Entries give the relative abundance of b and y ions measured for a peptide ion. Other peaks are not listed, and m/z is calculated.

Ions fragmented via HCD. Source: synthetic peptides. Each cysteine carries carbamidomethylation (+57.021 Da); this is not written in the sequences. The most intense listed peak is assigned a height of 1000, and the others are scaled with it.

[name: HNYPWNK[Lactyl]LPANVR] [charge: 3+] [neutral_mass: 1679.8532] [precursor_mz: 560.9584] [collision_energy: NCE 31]
# m/e | rel. int. | assignment
175.119 | 137 | y1
208.090 | 5 | b3^2+
252.109 | 124 | b2
256.616 | 2 | b4^2+
274.187 | 18 | y2
278.664 | 182 | y5^2+
335.206 | 8 | y6^2+
388.230 | 32 | y3
415.172 | 212 | b3
459.267 | 63 | y4
506.735 | 350 | b7^2+
512.225 | 320 | b4
556.320 | 1000 | y5
669.404 | 109 | y6
698.305 | 44 | b5
772.404 | 5 | y12^2+
812.347 | 86 | b6
1012.464 | 115 | b7
1125.548 | 13 | b8
END

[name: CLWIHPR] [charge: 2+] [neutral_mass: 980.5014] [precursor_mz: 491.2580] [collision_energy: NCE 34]
# m/e | rel. int. | assignment
175.119 | 408 | y1
272.172 | 428 | y2
274.122 | 339 | b2
354.701 | 22 | y5^2+
409.231 | 373 | y3
460.201 | 189 | b3
522.315 | 507 | y4
573.285 | 19 | b4
708.394 | 1000 | y5
821.478 | 87 | y6
END

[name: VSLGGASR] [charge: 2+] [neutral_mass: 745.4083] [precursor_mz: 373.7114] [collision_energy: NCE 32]
# m/e | rel. int. | assignment
175.119 | 112 | y1
187.108 | 313 | b2
262.151 | 40 | y2
280.661 | 72 | y6^2+
300.192 | 9 | b3
333.188 | 20 | y3
357.213 | 70 | b4
390.210 | 160 | y4
414.235 | 2 | b5
447.231 | 1000 | y5
485.272 | 1 | b6
560.315 | 854 | y6
572.304 | 2 | b7
647.347 | 749 | y7
END